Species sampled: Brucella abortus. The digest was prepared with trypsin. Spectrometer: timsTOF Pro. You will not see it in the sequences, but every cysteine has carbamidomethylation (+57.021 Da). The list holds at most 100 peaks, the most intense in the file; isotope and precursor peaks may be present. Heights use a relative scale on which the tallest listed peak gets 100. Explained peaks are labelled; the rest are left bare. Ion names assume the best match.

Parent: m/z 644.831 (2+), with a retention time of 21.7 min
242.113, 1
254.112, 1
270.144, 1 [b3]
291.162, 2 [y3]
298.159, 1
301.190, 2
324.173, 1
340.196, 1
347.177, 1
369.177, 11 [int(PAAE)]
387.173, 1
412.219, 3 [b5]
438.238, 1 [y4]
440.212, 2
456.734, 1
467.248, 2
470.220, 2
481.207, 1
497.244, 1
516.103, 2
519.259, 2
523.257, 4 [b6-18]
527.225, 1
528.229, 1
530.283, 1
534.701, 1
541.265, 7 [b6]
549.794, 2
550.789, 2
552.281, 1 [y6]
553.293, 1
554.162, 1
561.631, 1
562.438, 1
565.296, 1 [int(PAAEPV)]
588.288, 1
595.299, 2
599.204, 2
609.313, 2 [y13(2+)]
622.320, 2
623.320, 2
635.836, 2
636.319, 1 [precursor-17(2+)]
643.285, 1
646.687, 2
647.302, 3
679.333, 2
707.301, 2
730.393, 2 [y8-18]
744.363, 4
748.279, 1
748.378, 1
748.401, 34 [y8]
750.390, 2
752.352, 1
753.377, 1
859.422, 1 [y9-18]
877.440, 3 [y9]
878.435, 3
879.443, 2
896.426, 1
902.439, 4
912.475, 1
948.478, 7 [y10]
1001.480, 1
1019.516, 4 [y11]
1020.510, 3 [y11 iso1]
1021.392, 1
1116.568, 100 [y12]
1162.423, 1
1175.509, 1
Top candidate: ATPAAEPVGGFSGK (0.99)
Explained intensity: 71%; Cleavages seen: 9 of 13; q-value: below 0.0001; From protein: Phage-related protein (BruAb1_1862, Q57B10); Neutral mass: 1287.647 Da; Order taken from the database: P7-V8, S12-K14